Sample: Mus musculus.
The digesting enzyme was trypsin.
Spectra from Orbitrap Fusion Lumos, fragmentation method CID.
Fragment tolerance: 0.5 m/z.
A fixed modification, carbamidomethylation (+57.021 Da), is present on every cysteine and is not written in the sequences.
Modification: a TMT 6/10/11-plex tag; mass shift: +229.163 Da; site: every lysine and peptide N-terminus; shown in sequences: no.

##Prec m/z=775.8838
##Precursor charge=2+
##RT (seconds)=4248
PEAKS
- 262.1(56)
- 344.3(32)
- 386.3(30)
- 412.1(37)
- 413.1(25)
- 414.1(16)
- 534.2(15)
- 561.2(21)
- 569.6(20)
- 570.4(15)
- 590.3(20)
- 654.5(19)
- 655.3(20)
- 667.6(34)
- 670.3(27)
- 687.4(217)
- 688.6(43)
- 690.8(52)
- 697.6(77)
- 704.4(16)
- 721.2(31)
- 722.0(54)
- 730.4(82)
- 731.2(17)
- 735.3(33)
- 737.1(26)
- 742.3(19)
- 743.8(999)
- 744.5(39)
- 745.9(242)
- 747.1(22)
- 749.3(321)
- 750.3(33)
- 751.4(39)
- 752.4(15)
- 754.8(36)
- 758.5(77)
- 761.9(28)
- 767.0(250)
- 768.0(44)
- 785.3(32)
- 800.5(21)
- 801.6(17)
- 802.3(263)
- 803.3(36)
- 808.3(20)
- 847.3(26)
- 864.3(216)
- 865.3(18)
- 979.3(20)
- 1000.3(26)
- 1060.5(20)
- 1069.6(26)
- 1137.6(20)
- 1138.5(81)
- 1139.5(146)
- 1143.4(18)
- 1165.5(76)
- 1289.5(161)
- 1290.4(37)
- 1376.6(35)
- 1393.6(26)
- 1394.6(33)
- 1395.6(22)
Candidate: RWDDVVCESR
ID confidence: 0.99
Mods: only the fixed ones | Calculated monoisotopic mass: 1549.7510 Da | Precursor error: +1.3 ppm | Bond coverage: 5 of 9 | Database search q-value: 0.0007 | From protein: Laminin subunit beta-2 (Lamb2, Q61292) | Neutral mass: 1549.753 Da | Stretches of unproven order: W2-D3, V5-E8
Peak labels:
mz,ion
262.1,y2
386.3,b1
670.3,b3-NH3
687.4,b3
688.6,b3 isotope
749.3,y6
750.3,y6 isotope
767.0,prec-H2O(2+)
785.3,b4-NH3
802.3,b4
803.3,b4 isotope
847.3,y7-NH3
864.3,y7
865.3,y7 isotope
1143.4,b7-NH3
1165.5,y9
1289.5,b8
1290.4,b8 isotope
1376.6,b9